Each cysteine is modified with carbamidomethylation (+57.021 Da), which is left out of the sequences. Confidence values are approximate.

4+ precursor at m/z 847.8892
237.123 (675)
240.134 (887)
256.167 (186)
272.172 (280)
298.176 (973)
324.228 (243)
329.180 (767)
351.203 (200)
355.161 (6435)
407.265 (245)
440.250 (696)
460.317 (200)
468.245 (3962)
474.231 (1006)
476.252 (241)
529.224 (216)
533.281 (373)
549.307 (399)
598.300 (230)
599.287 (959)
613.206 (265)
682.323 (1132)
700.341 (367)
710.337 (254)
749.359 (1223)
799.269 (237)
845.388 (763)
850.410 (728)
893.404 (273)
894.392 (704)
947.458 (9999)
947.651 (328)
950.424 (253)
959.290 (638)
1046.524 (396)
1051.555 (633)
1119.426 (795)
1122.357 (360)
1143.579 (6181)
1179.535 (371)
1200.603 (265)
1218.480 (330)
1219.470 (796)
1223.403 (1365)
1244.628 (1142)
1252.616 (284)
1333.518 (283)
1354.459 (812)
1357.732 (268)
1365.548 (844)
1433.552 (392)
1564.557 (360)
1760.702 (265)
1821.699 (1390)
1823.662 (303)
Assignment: [Delta:H(2)C(2)]-AAADLMTYCDAHACEDPLITPVPTSENPFR 0.40; alternatively other 0.60
Interpreted peaks:
240.134 → b(3)
298.176 → TPV internal
324.228 → PLI internal
355.161 → b(4)
440.250 → a(5)
468.245 → b(5)
474.231 → y(8)++
529.224 → PTSEN internal
533.281 → y(4)
599.287 → b(6)
682.323 → b(7)-H2O
700.341 → b(7)
749.359 → y(6)
845.388 → b(8)-H2O
850.410 → y(7)
947.458 → y(8)
1046.524 → y(9)
1143.579 → y(10)
1244.628 → y(11)
1821.699 → b(16)

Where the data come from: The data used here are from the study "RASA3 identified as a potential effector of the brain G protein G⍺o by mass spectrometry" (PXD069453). Source species: Mus musculus. Experimental condition: material: whole brain lysate immunoprecipitate; treatment: anti-Gαo IP, GDP; dose: 100 µM nucleotide; extract: gel plug in-gel tryptic digest. Proteolytic enzyme: trypsin. MS instrument: Q Exactive Plus.